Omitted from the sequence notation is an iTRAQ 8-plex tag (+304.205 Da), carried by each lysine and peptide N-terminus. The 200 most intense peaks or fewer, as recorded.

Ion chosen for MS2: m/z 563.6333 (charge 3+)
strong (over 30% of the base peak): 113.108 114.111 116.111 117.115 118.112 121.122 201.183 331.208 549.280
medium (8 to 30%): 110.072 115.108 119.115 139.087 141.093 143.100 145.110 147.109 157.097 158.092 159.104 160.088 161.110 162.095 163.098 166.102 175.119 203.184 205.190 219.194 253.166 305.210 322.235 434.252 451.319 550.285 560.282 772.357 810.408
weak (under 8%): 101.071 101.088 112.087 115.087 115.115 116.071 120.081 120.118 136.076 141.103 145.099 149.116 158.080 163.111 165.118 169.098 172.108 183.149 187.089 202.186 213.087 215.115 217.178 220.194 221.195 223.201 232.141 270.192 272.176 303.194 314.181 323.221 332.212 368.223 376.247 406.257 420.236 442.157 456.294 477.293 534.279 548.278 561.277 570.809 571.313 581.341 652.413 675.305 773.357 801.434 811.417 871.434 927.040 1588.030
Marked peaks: y1 (175.119), y2 (232.141), y3 (331.208), y5 (560.282), y6 (675.305), y7 (772.357), y8 (871.434), y10(2+) (570.809), b1 (434.252), b2 (549.280), y1-NH3 (158.092), y2-NH3 (215.115), y3-NH3 (314.181), b4-NH3 (801.434), a1 (406.257), PDND internal (442.157), immonium R-NH3 (112.087), reporter (113.108), reporter (114.111), reporter (115.108), reporter (115.115), reporter (116.111), reporter (117.115), reporter (118.112), reporter (119.115), reporter (120.118), reporter (121.122), y3 isotope (332.212), b2 isotope (550.285), y10(2+) isotope (571.313), y7 isotope (773.357)
Call: EDLRVPDNDVGR, probability 0.99
Formula: C63[13C]7H117N22[15N]O25 | Calculated mass: 1687.8796 Da | Error: -0.9 ppm | Explained intensity: 62% | Backbone bonds with an ion: 9 of 11

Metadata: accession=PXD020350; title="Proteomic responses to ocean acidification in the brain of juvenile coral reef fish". The sample under study is from Acanthochromis polyacanthus. Conditions of this sample: material: whole brain; time: juvenile, 5 weeks old; extract: protein, tryptic peptides, SCX fractionated; mixed channels: control and elevated CO2 (short-term, long-term, inter-generational) for sensitive and tolerant parental phenotypes. enzyme=trypsin. Instrument for these spectra: Q Exactive HF.